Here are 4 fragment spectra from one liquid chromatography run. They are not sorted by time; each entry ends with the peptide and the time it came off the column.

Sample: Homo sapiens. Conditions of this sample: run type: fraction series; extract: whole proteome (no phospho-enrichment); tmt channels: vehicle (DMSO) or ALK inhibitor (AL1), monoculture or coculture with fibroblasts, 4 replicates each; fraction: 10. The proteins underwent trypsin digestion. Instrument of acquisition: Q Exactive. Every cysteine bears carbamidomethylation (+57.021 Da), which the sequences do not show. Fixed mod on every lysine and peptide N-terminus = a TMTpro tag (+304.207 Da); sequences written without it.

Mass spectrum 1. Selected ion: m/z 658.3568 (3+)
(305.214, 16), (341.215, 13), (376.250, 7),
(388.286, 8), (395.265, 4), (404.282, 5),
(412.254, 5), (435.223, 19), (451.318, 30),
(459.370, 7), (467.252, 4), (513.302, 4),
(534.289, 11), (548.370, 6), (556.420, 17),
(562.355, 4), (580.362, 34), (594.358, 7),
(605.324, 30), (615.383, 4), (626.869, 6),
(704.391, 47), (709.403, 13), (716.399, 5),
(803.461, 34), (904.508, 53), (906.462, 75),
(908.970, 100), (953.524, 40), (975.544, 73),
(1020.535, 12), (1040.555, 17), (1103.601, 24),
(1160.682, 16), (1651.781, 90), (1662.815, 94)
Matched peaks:
intact tag	305.214
b1	376.250
y1	451.318
b7 2+	467.252
y2-H2O	562.355
y2	580.362
y3	709.403
b5-NH3	716.399
y5	953.524
b8	1020.535
y6	1040.555
Peptide call: ASGRGAESPFEEK, 99%
Recorded at 37.6 min

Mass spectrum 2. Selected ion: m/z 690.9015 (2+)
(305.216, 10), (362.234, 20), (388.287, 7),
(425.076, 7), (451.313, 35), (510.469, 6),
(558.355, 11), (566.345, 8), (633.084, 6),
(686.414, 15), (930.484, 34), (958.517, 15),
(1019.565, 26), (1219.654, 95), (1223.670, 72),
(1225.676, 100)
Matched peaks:
intact tag	305.216
b1	362.234
b3	558.355
y2	566.345
b4	686.414
b6	930.484
y6	1019.565
Peptide call: GPVQEDK, 99%
Recorded at 33.9 min

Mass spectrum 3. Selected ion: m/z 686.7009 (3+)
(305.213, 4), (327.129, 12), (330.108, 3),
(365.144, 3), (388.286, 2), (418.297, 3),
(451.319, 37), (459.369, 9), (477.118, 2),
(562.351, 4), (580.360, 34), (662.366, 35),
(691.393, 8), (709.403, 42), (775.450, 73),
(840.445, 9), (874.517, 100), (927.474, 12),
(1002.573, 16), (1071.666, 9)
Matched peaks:
intact tag	305.213
b1	418.297
y1	451.319
y2-H2O	562.351
y2	580.360
b3	662.366
y3-H2O	691.393
y3	709.403
b4	775.450
y4	840.445
b5	874.517
y5	927.474
b6	1002.573
Peptide call: LEDLVQESMEEK, 99%
Recorded at 71.1 min

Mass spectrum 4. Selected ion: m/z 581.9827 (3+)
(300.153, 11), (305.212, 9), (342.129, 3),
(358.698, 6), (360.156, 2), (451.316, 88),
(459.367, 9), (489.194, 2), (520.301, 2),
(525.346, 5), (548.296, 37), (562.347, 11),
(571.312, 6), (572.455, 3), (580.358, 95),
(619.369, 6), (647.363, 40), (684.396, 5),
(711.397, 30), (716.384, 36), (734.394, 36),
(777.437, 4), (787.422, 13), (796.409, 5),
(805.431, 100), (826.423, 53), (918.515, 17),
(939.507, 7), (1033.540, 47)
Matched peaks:
ALD internal	300.153
intact tag	305.212
LDM internal	360.156
y1	451.316
LDME internal	489.194
a2	520.301
b2	548.296
y2-H2O	562.347
y2	580.358
a3	619.369
b3	647.363
y3	711.397
b4-H2O	716.384
b4	734.394
a5	777.437
b5-H2O	787.422
b5	805.431
y4	826.423
b6	918.515
y5	939.507
b7	1033.540
Peptide call: ENVSALDMEK, 99%
Recorded at 50.6 min